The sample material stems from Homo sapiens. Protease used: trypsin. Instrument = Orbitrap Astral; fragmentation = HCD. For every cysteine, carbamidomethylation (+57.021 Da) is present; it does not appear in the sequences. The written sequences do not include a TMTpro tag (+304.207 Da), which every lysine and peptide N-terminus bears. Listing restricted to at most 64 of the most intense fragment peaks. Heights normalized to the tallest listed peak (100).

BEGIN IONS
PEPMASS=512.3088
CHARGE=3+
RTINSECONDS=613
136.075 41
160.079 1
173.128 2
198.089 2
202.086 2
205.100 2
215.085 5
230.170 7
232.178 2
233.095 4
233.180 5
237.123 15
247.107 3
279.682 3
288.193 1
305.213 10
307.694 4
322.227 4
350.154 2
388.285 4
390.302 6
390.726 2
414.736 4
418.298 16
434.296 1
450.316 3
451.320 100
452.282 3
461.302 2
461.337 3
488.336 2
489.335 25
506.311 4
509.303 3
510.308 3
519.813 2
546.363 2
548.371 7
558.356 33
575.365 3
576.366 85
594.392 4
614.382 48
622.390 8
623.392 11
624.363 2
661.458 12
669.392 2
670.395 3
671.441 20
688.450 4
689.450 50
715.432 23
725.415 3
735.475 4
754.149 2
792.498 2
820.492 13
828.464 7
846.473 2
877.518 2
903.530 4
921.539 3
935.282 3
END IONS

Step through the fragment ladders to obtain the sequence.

Precursor neutral mass is 1533.905 Da (m/z 512.3088, charge state 3+).

y ions, from the C-terminus, starting at water plus a proton (19.018):
y1 451.320: +432.302 = K(+304.21)
y2 614.382: +163.062 = Y
y3 715.432: +101.050 = T
y4 846.473: +131.041 = M
What is left from the last y ion to MH+: 688.44 = a gap of unknown composition

b fragments, read from the N-terminus, starting with one proton (1.007):
b1 418.298: +417.291 = L/I with the terminal +304.21
b2 489.335: +71.037 = A
b3 576.366: +87.031 = S
b4 689.450: +113.084 = L/I
b5 820.492: +131.042 = M
b6 921.539: +101.047 = T
Taking water and the last b ion from MH+ leaves 595.36 = a gap that could be K(+304.21) + Y

Matched to LASLMTYK, 1533.909 Da calc. The mass differences alone cannot distinguish L from I.

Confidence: 0.99
Peaks accounted for:
immonium Y	136.075
int. MT-CO	205.100
int. MT-H2O	215.085
int. MT	233.095
tag ion	305.213
y2++	307.694
a1	390.302
y4-H2O++	414.736
b1	418.298
y1-NH3	434.296
y1	451.320
a2	461.337
b2	489.335
p-H2O+++	506.311
a3	548.371
b3-H2O	558.356
b3	576.366
y2	614.382
a4	661.458
b4-H2O	671.441
b4	689.450
y3	715.432
a5	792.498
b5	820.492
y4-H2O	828.464
y4	846.473
b6-H2O	903.530
b6	921.539